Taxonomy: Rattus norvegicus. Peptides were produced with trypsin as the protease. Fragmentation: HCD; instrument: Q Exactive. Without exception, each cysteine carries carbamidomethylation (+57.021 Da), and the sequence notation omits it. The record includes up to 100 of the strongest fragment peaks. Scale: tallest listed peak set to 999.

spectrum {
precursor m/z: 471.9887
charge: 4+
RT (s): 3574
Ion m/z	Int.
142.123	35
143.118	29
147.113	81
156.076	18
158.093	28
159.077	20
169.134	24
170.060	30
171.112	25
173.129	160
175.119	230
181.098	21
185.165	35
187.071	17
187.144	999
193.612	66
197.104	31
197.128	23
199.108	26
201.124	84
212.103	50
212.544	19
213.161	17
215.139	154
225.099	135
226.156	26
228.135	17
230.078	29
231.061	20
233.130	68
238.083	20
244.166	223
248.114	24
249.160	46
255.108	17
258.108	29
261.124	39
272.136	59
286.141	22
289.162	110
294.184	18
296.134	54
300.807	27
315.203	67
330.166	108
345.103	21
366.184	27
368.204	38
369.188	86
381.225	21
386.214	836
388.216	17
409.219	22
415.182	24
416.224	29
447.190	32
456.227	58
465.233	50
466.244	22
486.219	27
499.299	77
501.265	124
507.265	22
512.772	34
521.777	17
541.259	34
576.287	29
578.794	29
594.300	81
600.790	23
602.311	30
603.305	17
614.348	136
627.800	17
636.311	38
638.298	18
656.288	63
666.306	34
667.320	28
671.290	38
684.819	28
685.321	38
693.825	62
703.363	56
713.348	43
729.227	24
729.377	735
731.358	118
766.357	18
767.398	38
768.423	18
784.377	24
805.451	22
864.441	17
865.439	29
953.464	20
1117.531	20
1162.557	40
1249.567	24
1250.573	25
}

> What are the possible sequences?
#1 HSALGQHPTINDDLPNR (0.99)

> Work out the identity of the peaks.
158.093 [y1-NH3], 175.119 [y1], 193.612 [y3++], 197.104 [a2], 225.099 [b2], 272.136 [y2-NH3], 289.162 [y2], 296.134 [b3], 345.103 [int(NDD)], 366.184 [b7++], 368.204 [y3-H2O], 369.188 [y3-NH3], 381.225 [a4], 386.214 [y3], 409.219 [b4], 456.227 [b9-H2O++], 465.233 [b9++], 466.244 [b5], 499.299 [y4], 512.772 [b10-H2O++], 521.777 [b10++], 541.259 [int(PTIND)], 576.287 [b6-H2O], 578.794 [b11++], 594.300 [b6], 627.800 [b12-NH3++], 636.311 [b12++], 656.288 [int(PTINDD)], 684.819 [b13-H2O++], 685.321 [b13-H2O++ 13C], 693.825 [b13++], 703.363 [a7], 713.348 [b7-H2O], 731.358 [b7], 865.439 [y16-H2O++]

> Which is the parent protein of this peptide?
Flavin-containing monooxygenase 5 (Fmo5, Q8K4C0), residues 276 to 292.

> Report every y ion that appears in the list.
y1, y2, y3 and y4.

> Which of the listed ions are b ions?
b2, b3, b4, b5, b6, b7, b9, b10, b11, b12 and b13.

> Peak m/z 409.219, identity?
Ion b4 is the peak at m/z 409.219: the first 4 residues (HSAL), charge 1+.